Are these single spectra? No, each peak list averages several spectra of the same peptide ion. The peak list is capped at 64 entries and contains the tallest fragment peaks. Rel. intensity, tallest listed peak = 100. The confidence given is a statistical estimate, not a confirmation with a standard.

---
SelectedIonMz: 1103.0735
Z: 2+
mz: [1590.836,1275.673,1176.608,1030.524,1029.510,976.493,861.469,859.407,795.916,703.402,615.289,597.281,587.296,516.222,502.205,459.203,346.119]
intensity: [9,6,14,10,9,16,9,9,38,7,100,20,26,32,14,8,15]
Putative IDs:
#1 TDEIGVPFAVTVDSATNVTIR, 99%
Mods: none
Elemental formula: C96H157N25O34
Share of listed intensity explained: 96%
Bond coverage: 10 of 20
Stretches of unproven order: T1-E3, P7-F8, T11-V12, S14-A15, T16-R21
Annotation: 346.119 = b3 | 459.203 = b4 | 516.222 = b5 | 587.296 = a6 | 597.281 = b6-18 | 615.289 = b6 | 703.402 = y6 | 795.916 = y15^2+ | 859.407 = b8 | 861.469 = y8 | 976.493 = y9 | 1029.510 = b10 | 1030.524 = b10 isotope | 1176.608 = y11 | 1275.673 = y12 | 1590.836 = y15

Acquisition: Sample: Zea mays. Spectra were acquired by CID fragmentation.